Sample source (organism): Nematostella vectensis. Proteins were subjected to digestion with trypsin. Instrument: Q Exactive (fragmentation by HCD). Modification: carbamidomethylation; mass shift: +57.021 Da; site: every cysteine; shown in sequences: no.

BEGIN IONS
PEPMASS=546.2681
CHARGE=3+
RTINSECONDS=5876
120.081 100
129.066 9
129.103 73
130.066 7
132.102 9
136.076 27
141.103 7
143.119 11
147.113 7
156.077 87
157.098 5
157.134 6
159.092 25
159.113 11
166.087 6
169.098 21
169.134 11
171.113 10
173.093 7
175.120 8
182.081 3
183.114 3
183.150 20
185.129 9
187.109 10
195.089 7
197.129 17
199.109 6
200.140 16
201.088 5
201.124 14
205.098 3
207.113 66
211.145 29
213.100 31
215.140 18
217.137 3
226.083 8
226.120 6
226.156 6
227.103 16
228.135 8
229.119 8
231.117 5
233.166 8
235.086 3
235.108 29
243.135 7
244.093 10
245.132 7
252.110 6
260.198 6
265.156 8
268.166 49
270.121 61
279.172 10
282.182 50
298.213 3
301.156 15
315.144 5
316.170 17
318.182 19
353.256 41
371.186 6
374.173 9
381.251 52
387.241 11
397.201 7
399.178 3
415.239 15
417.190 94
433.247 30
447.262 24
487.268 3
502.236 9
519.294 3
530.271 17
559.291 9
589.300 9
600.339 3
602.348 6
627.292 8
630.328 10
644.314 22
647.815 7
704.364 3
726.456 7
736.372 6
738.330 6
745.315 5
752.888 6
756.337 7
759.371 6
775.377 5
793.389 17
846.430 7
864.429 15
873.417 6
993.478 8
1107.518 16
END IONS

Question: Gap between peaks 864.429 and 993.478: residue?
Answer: A difference of 129.049 is observed; it matches glutamate (E), residue mass 129.043.

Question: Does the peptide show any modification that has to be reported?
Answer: No, there is none to report.

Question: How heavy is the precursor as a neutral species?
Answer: By the relation M = (m/z − 1.00728) × 3, M is 1635.782 Da.

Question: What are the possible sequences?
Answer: SFKPEFGAENIFGGH
Match confidence: 99%

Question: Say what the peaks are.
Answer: 120.081: immonium F; 156.077: y1; 195.089: y2-H2O; 207.113: a2; 213.100: y2; 235.108: b2; 252.110: y3-H2O; 270.121: y3; 318.182: int. IFG; 374.173: int. PEF; 397.201: b7(2+); 399.178: y4-H2O; 417.190: y4; 530.271: y5; 589.300: b5; 627.292: y6-NH3; 644.314: y6; 736.372: b6; 756.337: y7-NH3; 775.377: y14(2+); 793.389: b7; 846.430: b8-H2O; 864.429: b8; 993.478: b9; 1107.518: b10